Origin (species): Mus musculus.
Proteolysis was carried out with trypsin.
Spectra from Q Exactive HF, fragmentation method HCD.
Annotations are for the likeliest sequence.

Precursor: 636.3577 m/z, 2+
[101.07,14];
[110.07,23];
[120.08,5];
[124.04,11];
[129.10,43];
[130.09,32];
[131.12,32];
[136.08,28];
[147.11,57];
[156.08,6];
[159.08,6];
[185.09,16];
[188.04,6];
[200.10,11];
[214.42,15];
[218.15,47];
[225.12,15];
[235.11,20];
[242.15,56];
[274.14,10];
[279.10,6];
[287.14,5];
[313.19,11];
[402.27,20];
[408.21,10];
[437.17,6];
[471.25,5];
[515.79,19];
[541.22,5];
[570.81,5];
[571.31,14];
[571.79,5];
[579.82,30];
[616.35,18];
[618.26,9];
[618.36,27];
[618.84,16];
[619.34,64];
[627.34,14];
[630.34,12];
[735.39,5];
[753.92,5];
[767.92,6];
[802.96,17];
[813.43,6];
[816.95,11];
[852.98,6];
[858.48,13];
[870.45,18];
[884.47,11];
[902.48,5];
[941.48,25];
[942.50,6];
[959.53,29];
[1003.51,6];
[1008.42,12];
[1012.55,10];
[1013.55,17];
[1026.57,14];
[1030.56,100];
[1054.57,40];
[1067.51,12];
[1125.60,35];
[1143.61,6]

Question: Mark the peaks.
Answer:
* 147.11 = y1
* 218.15 = y2
* 402.27 = y4
* 858.48 = y8
* 959.53 = y9
* 1030.56 = y10
* 515.79 = y10^2+
* 579.82 = y11^2+
* 242.15 = b2
* 313.19 = b3
* 870.45 = b8
* 941.48 = b9
* 471.25 = b9^2+
* 1054.57 = b10
* 1125.60 = b11
* 129.10 = y1-H2O
* 130.09 = y1-NH3
* 942.50 = y9-NH3
* 1012.55 = y10-H2O
* 1013.55 = y10-NH3
* 570.81 = y11-H2O^2+
* 571.31 = y11-NH3^2+
* 225.12 = b2-NH3
* 1026.57 = a10
* 627.34 = p-H2O^2+
* 200.10 = int. QA
* 287.14 = int. ATN
* 101.07 = immonium Q

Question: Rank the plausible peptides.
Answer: LQATNARDALAK (99%)

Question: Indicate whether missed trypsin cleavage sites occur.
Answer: Count: 1. Location: after R7.

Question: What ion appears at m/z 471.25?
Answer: You are looking at b9^2+ at m/z 471.25, which corresponds to the first 9 residues (LQATNARDA), charge 2+.

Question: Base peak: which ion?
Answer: Ion y10 is the peak at m/z 1030.56: the last 10 residues (ATNARDALAK), charge 1+.